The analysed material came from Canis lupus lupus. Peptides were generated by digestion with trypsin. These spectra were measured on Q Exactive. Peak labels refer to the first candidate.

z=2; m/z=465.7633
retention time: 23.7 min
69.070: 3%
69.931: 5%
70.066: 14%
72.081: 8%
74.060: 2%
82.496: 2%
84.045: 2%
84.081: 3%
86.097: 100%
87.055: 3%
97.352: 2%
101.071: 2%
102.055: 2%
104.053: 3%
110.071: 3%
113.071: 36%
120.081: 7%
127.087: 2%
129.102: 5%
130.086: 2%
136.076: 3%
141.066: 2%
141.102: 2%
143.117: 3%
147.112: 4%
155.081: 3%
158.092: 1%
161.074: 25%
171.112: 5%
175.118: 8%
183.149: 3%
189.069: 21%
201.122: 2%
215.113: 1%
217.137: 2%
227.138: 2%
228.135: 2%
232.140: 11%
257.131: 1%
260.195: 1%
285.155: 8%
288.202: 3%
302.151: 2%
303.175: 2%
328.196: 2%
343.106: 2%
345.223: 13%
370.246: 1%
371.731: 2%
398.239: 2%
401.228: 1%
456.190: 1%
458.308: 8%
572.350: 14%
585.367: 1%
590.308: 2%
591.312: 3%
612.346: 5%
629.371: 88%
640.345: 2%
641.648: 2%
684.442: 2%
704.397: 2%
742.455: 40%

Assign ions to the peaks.
86.097 immonium L/I, 87.055 immonium N, 104.053 immonium M, 143.117 int(IG-CO), 158.092 y1-NH3, 161.074 a2, 171.112 int(IG), 175.118 y1, 189.069 b2, 215.113 y2-NH3, 228.135 int(NL), 232.140 y2, 285.155 int(IGN), 302.151 b3, 328.196 y3-NH3, 345.223 y3, 371.731 y7²⁺, 398.239 int(IGNL), 456.190 b5-NH3, 458.308 y4, 572.350 y5, 612.346 y6-NH3, 629.371 y6, 742.455 y7

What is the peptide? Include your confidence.
- GMIGNLLGR	0.99

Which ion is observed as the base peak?
What appears at m/z 86.097 is immonium L/I, namely the immonium ion of leucine or isoleucine.